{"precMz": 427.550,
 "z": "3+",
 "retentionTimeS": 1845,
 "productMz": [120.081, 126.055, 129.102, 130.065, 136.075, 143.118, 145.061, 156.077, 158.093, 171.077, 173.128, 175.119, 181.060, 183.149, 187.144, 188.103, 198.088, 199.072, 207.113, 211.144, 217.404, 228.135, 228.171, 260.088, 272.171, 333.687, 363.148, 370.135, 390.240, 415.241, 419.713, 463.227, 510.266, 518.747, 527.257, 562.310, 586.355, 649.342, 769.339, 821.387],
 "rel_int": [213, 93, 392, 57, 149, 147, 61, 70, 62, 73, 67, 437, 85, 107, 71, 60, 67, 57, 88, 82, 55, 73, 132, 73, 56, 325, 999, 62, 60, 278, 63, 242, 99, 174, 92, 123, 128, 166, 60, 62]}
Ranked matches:
1. GGIQSGDSFTRR - probable
Molecular formula: C52H85N19O19
Monoisotopic mass: 1279.6269 Da
Matched intensity: 42%
Bonds covered: 5 of 11
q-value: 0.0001
From protein: ATPase inhibitor, mitochondrial (ALT_4532, A0AAN5YVP4)
Measured neutral mass: 1279.628 Da
Assigned peaks:
* 120.081 = immonium F
* 145.061 = internal SG
* 158.093 = y1-NH3
* 175.119 = y1
* 228.135 = b3
* 260.088 = internal SGD
* 333.687 = y5^2+
* 415.241 = y3-NH3
* 419.713 = y7^2+
* 463.227 = y8^2+
* 518.747 = y9-NH3^2+
* 527.257 = y9^2+
* 562.310 = y4-NH3
* 649.342 = y5-NH3
* 821.387 = y7-NH3

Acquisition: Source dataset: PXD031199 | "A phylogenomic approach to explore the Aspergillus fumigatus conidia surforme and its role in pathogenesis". Sample details: material: conidial surface peptides (trypsin shaving); medium: potato dextrose agar. Digestion enzyme: trypsin. The mass spectrometer used for acquisition was Q Exactive HF.